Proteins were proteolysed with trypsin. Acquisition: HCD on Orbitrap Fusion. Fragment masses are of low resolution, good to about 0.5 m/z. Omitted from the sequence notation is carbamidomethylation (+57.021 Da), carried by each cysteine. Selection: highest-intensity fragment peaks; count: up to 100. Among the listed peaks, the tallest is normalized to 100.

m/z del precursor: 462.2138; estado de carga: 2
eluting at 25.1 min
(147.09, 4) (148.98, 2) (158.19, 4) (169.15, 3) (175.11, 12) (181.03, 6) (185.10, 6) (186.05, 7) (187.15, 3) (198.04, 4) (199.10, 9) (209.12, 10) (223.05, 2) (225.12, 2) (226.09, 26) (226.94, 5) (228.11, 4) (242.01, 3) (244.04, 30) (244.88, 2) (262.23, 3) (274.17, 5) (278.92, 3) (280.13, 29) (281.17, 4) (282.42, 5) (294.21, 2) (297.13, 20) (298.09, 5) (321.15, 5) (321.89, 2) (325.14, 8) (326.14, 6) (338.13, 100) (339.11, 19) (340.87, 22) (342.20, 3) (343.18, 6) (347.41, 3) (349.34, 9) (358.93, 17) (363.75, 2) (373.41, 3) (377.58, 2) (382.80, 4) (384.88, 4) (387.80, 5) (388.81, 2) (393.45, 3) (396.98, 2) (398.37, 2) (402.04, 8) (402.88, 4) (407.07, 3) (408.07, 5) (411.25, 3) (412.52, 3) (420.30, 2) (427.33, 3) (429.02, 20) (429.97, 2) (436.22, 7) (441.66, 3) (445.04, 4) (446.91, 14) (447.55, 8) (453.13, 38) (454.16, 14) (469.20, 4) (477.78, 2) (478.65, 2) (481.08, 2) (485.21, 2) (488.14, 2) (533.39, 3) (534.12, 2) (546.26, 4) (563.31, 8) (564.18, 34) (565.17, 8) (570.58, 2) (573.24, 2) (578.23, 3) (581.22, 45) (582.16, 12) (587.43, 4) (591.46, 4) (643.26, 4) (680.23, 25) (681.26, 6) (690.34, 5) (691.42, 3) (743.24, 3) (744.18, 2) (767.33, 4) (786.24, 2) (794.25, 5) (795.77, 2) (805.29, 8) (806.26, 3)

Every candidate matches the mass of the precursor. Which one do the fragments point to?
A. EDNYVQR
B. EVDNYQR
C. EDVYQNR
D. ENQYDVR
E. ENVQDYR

Selected: E, ENVQDYR. Matched fragment ions of the b and y series: 6 for A, 2 for B, 3 for C, 7 for D and 9 for E.

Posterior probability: 0.99
Peak assignments: 175.11 (y1 +R); 338.13 (y2 +Y); 581.22 (y4 +QD); 680.23 (y5 +V); 340.87 (y5(2+)); 244.04 (b2 +EN); 343.18 (b3 +V); 321.15 (y2-NH3); 564.18 (y4-NH3); 226.09 (b2-H2O); 325.14 (b3-H2O); 565.17 (y4-NH3 iso1); 582.16 (y4 iso1); 681.26 (y5 iso1)